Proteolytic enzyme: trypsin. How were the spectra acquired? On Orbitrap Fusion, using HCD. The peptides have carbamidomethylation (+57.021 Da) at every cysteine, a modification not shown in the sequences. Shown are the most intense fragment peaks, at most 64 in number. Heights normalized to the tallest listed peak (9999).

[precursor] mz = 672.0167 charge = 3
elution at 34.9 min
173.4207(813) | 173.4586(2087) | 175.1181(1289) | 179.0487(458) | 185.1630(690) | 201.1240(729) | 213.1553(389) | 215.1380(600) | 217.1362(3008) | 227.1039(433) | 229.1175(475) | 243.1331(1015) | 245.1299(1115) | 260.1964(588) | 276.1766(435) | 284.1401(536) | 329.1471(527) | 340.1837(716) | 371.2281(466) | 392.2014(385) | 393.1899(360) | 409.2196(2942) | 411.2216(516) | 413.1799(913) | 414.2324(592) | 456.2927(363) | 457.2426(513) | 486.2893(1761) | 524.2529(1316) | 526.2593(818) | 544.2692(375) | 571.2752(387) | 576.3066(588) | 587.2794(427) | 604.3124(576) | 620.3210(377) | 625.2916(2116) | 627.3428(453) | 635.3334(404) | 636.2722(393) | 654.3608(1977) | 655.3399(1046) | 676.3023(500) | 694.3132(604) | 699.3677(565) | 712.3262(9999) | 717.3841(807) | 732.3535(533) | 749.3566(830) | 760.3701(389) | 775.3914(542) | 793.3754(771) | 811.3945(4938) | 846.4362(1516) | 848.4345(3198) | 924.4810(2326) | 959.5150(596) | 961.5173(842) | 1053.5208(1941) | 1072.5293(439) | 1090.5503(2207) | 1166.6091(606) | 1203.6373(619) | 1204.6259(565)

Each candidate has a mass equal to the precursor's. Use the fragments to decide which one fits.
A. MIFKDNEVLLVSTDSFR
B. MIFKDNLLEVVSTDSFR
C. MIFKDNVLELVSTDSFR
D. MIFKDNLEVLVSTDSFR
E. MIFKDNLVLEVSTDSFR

MIFKDNVLELVSTDSFR, candidate C. Ion types: b and y; matched: 13 for A, 11 for B, 17 for C, 13 for D and 13 for E.

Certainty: 0.99
What each peak is: {"y1": 175.1181, "y3": 409.2196, "y4": 524.2529, "y5": 625.2916, "y6": 712.3262, "y7": 811.3945, "y8": 924.4810, "y9": 1053.5208, "y10": 1166.6091, "b2": 245.1299, "b3": 392.2014, "b5": 635.3334, "b6": 749.3566, "b7": 848.4345, "b8": 961.5173, "b9": 1090.5503, "b10": 1203.6373, "y6-H2O": 694.3132, "y7-H2O": 793.3754, "b9-H2O": 1072.5293, "a2": 217.1362, "int. LE-CO": 215.1380, "int. LE": 243.1331, "int. DNV": 329.1471, "int. KDNV": 457.2426}